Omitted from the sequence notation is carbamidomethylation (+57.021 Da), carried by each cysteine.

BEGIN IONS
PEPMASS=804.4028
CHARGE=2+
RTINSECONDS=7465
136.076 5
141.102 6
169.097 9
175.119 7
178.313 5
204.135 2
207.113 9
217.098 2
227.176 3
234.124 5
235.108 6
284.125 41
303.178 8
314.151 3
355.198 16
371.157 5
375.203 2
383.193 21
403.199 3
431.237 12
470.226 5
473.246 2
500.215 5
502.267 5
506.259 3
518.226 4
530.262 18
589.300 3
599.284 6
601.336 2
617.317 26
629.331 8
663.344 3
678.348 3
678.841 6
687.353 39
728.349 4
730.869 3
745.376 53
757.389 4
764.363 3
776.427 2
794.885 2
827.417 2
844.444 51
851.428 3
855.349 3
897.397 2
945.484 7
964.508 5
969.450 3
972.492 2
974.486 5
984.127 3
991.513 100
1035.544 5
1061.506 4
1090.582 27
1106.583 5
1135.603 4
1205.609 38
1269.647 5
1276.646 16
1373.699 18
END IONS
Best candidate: FSPADVFVQWQQR
Confidence: near certain
Molecular formula: C75H106N20O20; Calculated mass: 1606.7892 Da; Error: +1.1 ppm; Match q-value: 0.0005; Observed mass: 1606.791 Da
Labelled peaks:
PA-CO internal 141.102
PA internal 169.097
y1 175.119
a2 207.113
b2-H2O 217.098
b2 235.108
PAD internal 284.125
y2 303.178
b3-H2O 314.151
SPAD internal 371.157
a4 375.203
PADV internal 383.193
b4 403.199
y3 431.237
b5-H2O 500.215
b5 518.226
PADVF internal 530.262
b6-H2O 599.284
y4 617.317
PADVFV internal 629.331
y11-H2O 2+ 678.348
y11-NH3 2+ 678.841
y11 2+ 687.353
y5-NH3 728.349
y12 2+ 730.869
y5 745.376
b7 764.363
y6-NH3 827.417
y6 844.444
y7-NH3 974.486
y7 991.513
y8 1090.582
y9 1205.609
y10 1276.646
y11 1373.699

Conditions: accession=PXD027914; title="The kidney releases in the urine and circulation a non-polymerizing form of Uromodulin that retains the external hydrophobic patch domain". Species: Homo sapiens. Experimental condition: method: Orbitrap Fusion Lumos, trypsin digest, EThcD. Proteins were cut into peptides with trypsin. Fragmentation was done with HCD.